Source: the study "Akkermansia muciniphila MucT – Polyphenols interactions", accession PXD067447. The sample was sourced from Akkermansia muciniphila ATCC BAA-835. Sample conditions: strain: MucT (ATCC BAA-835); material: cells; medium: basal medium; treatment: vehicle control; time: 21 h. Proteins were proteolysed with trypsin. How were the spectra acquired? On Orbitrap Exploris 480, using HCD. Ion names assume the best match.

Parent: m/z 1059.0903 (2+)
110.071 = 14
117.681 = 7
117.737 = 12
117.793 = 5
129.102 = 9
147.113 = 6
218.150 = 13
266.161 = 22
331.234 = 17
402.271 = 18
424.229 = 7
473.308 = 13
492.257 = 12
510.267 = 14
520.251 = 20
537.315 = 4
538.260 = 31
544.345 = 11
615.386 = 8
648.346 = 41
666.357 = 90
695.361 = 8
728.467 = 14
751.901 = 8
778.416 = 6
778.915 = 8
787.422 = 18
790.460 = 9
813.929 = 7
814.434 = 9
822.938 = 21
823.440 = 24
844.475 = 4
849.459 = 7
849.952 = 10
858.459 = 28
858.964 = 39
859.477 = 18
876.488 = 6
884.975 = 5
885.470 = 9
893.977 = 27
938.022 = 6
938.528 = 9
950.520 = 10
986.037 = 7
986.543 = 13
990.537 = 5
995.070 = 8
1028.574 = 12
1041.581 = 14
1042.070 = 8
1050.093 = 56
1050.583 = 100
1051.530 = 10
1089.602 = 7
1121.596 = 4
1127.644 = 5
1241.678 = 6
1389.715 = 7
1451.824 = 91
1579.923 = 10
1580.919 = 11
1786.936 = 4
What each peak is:
147.113  y1
218.150  y2
331.234  y3
402.271  y4
473.308  y5
544.345  y6
615.386  y7
728.467  y8
1028.574  y11
1127.644  y12
1241.678  y13
1451.824  y15
1579.923  y16
790.460  y16++
938.022  y19++
538.260  b5
666.357  b6
876.488  b8
990.537  b9
1089.602  b10
1389.715  b13
695.361  b13++
751.901  b14++
787.422  b15++
822.938  b16++
858.459  b17++
1786.936  b18
893.977  b18++
950.520  b19++
986.037  b20++
129.102  y1-H2O
520.251  b5-H2O
648.346  b6-H2O
859.477  b8-NH3
778.416  b15-H2O++
778.915  b15-NH3++
813.929  b16-H2O++
814.434  b16-NH3++
849.459  b17-H2O++
849.952  b17-NH3++
884.975  b18-H2O++
885.470  b18-NH3++
510.267  a5
1050.093  precursor-H2O++
1050.583  precursor-NH3++
266.161  int(HK)
424.229  int(GTHK)
110.071  immonium H
823.440  b16++ iso1
858.964  b17++ iso1
938.528  y19++ iso1
986.543  b20++ iso1
1580.919  y16 iso1
Leading candidate: ELGTHKPLNVNADLAAAALAK
Probability correct: 0.99
Monoisotopic mass: 2116.1641 Da | Precursor neutral mass: 2116.166 Da | Order not fixed by the main ion series: E1-L2, G3-H5, P7-L8, N11-D13